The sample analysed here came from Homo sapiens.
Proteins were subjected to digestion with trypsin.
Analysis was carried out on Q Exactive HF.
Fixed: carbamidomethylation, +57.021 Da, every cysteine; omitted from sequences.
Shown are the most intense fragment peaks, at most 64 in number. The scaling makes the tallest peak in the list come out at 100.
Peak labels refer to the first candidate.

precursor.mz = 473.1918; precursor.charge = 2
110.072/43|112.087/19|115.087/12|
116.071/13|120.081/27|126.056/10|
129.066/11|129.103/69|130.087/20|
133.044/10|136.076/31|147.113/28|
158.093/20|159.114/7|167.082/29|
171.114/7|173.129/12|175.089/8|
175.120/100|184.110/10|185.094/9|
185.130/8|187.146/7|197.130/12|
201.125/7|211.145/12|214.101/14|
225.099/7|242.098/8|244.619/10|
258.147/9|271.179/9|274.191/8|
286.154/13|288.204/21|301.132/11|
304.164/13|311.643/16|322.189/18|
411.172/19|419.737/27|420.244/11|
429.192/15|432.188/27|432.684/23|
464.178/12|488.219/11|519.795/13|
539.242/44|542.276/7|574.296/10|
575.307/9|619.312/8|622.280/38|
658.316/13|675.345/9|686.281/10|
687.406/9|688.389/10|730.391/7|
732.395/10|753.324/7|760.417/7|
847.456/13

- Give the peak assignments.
  y_1 +R (175.12) | y_2 +F (322.19) | y_4 +GC (539.24) | y_5 +M(+15.99) (686.28) | y_1-17 (158.09) | y_5-64 (622.28) | b_2-18 (242.10) | p-18^2+ (464.18) | immonium R-17 (112.09) | immonium F (120.08) | immonium C(cam) (133.04)

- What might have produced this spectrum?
  QMM(+15.99)GCFR (0.99)

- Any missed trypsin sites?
  No, none.

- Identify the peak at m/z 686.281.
  m/z 686.281 is labelled y_5, which refers to the last 5 residues (MGCFR), charge 1+.